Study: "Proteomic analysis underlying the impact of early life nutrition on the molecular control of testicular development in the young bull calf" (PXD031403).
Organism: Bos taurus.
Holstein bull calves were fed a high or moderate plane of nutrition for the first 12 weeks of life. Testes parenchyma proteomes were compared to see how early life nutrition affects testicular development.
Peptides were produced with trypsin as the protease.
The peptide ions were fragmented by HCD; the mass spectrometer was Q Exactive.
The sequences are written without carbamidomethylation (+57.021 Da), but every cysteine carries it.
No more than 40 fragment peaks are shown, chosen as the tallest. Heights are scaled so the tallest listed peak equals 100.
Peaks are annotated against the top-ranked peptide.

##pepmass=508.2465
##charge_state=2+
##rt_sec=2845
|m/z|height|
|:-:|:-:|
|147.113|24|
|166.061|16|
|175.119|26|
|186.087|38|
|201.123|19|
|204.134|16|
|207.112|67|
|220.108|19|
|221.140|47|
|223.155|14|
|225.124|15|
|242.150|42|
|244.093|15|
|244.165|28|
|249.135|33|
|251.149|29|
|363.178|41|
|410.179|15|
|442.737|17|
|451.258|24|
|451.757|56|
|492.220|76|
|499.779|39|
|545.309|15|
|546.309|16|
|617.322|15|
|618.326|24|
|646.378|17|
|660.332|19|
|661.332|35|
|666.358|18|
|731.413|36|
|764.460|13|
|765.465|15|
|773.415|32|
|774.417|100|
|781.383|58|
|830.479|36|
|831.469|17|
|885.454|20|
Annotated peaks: y1 = 175.119, a2 = 207.112, y3 = 451.258, y5 = 666.358, y6 = 781.383
ID: SFDTNLYR
Posterior probability: 0.99
Alternative assignments: nothing close
Formula: C45H66N12O15; Error: +1.4 ppm; Share of listed intensity explained: 16%; Measured neutral mass: 1014.478 Da